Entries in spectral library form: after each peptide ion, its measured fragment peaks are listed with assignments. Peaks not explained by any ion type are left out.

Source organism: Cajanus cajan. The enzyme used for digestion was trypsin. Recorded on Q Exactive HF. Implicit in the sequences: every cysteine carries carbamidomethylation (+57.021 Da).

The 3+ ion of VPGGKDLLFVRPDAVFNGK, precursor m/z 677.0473
* 130.086 [0.22] (y1-NH3)
* 147.113 [0.30] (y1)
* 169.134 [0.08] (a2)
* 186.124 [0.12] (y2-H2O)
* 197.128 [0.08] (b2)
* 204.134 [0.41] (y2)
* 212.103 [0.12] (PGG internal)
* 301.150 [0.10] (y3-NH3)
* 318.178 [0.21] (y3)
* 340.198 [0.10] (PGGK internal)
* 465.245 [0.24] (y4)
* 568.306 [0.07] (PGGKDL internal)
* 625.339 [0.08] (y11 2+)
* 635.351 [0.12] (y6)
* 644.024 [1.00] (y18 3+)
* 681.880 [0.10] (y12 2+)
* 733.412 [0.32] (b14 2+)
* 738.423 [0.12] (y13 2+)
* 782.946 [0.10] (b15 2+)
* 795.936 [0.25] (y14 2+)
* 847.425 [0.08] (y8)
* 908.488 [0.26] (y17-NH3 2+)
* 917.004 [0.57] (y17 2+)
* 965.533 [0.12] (y18 2+)
* 1102.605 [0.11] (y10)
* 1249.669 [0.11] (y11)
Chance of being right: 99%

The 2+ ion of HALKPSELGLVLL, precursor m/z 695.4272
* 181.108 [0.16] (a2)
* 209.103 [0.71] (b2)
* 227.175 [0.10] (y2-H2O)
* 245.185 [0.36] (y2)
* 304.176 [0.36] (b3-H2O)
* 322.187 [0.18] (b3)
* 427.219 [0.11] (PSEL internal)
* 438.751 [0.14] (b8 2+)
* 450.283 [0.14] (b4)
* 458.255 [0.34] (b9-H2O 2+)
* 467.261 [0.76] (b9 2+)
* 484.241 [0.11] (PSELG internal)
* 514.798 [0.54] (b10-H2O 2+)
* 523.803 [1.00] (b10 2+)
* 564.330 [0.10] (b11-H2O 2+)
* 597.325 [0.12] (PSELGL internal)
* 763.409 [0.19] (b7)
* 876.495 [0.14] (b8)
* 933.514 [0.44] (b9)
* 1018.608 [0.15] (a10)
* 1046.598 [0.62] (b10)
* 1145.667 [0.55] (b11)
Chance of being right: 99%

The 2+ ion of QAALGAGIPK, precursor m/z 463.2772
* 130.087 [0.08] (y1-NH3)
* 147.113 [0.16] (y1)
* 172.108 [0.07] (a2)
* 182.093 [0.09] (b2-H2O)
* 183.077 [0.05] (b2-NH3)
* 200.103 [0.08] (b2)
* 226.155 [0.20] (y2-H2O)
* 244.166 [1.00] (y2)
* 253.130 [0.08] (b3-H2O)
* 254.114 [0.04] (b3-NH3)
* 271.141 [0.05] (b3)
* 299.172 [0.06] (LGAG internal)
* 339.202 [0.04] (AGIP internal)
* 366.215 [0.04] (b4-H2O)
* 367.196 [0.04] (b4-NH3)
* 423.235 [0.21] (b5-H2O)
* 424.218 [0.07] (b5-NH3)
* 454.271 [0.04] (precursor-H2O 2+)
* 485.308 [0.04] (y5)
* 494.273 [0.05] (b6-H2O)
* 542.331 [0.26] (y6)
* 551.294 [0.43] (b7-H2O)
* 655.415 [0.06] (y7)
* 664.379 [0.09] (b8-H2O)
* 726.454 [0.05] (y8)
* 797.489 [0.03] (y9)
Chance of being right: 99%

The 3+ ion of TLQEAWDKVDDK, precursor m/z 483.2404
* 130.086 [0.11] (y1-NH3)
* 147.113 [0.15] (y1)
* 159.092 [0.27] (W immonium)
* 187.144 [1.00] (a2)
* 197.129 [0.04] (b2-H2O)
* 215.139 [0.08] (b2)
* 230.114 [0.06] (QE-CO internal)
* 230.129 [0.04] (AW-CO internal)
* 240.098 [0.07] (QE-H2O internal)
* 242.150 [0.04] (LQ internal)
* 244.129 [0.10] (y2-H2O)
* 245.114 [0.06] (y2-NH3)
* 258.109 [0.06] (QE internal)
* 258.124 [0.05] (AW internal)
* 262.139 [0.33] (y2)
* 311.135 [0.06] (QEA-H2O internal)
* 325.187 [0.03] (b3-H2O)
* 329.145 [0.04] (QEA internal)
* 343.197 [0.04] (b3)
* 359.156 [0.04] (y3-H2O)
* 373.150 [0.04] (AWD internal)
* 377.167 [0.13] (y3)
* 458.225 [0.11] (y4-H2O)
* 476.235 [0.12] (y4)
* 488.741 [0.03] (y8 2+)
* 604.330 [0.11] (y5)
* 608.286 [0.09] (y10-H2O 2+)
* 608.779 [0.11] (y10-NH3 2+)
* 701.347 [0.04] (y6-H2O)
* 719.358 [0.17] (y6)
* 905.433 [0.07] (y7)
* 976.475 [0.11] (y8)
* 1105.514 [0.04] (y9)
Chance of being right: 99%

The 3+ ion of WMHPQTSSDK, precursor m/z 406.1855
* 130.086 [0.53] (y1-NH3)
* 147.113 [0.56] (y1)
* 159.092 [0.86] (W immonium)
* 262.140 [0.23] (y2)
* 327.166 [0.12] (PQT internal)
* 349.172 [0.19] (y3)
* 373.173 [0.09] (y7-NH3 2+)
* 381.685 [0.26] (y7 2+)
* 382.170 [0.12] (b6-H2O 2+)
* 436.205 [0.30] (y4)
* 450.214 [0.09] (y8 2+)
* 455.187 [0.07] (b3)
* 537.251 [0.52] (y5)
* 552.239 [0.08] (b4)
* 616.259 [0.25] (PQTSSD internal)
* 647.300 [0.10] (y6-H2O)
* 648.283 [0.29] (y6-NH3)
* 665.310 [0.12] (y6)
* 744.355 [0.23] (y7-H2O)
* 762.363 [1.00] (y7)
Chance of being right: 99%